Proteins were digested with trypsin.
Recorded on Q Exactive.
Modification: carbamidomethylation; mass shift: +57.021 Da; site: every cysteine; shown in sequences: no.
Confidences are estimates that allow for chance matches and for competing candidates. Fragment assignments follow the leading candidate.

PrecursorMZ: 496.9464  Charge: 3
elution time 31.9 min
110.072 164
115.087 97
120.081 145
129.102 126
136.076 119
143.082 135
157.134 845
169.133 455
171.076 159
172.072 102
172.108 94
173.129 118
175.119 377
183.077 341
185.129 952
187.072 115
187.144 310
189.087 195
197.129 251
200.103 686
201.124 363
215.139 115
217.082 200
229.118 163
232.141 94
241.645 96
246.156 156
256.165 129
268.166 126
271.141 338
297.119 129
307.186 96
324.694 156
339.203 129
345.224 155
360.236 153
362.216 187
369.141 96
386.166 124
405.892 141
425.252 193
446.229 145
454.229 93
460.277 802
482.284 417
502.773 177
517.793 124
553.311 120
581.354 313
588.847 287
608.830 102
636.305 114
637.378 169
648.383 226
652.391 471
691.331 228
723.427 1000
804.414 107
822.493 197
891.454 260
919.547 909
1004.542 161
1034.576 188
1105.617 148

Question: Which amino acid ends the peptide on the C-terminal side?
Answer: Arginine (R)

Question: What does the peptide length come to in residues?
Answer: Length: 15 residues.

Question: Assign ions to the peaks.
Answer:
175.119  y1
246.156  y2
345.224  y3
482.284  y4
241.645  y4(2+)
581.354  y5
652.391  y6
723.427  y7
362.216  y7(2+)
822.493  y8
919.547  y9
460.277  y9(2+)
1034.576  y10
517.793  y10(2+)
1105.617  y11
553.311  y11(2+)
185.129  b2
256.165  b3
608.830  y12-NH3(2+)
891.454  b10-NH3
157.134  a2
115.087  AA-CO internal
143.082  AA internal
169.133  PV-CO internal
172.108  AQ-CO internal
187.072  AD internal
197.129  PV internal
200.103  AQ internal
268.166  PVA internal
271.141  AAQ internal
339.203  PVAA internal
386.166  AQAD internal
110.072  Imm-H

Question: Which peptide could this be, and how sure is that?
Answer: LAAQADPVAAVHVAR
Estimated confidence: almost certain, 99%

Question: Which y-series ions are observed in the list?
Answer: y1, y2, y3, y4, y5, y6, y7, y8, y9, y10 and y11.

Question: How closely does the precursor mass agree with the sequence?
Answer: Against the calculated m/z of 496.9476, the error is -2.3 ppm.

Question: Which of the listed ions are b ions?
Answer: b2 and b3.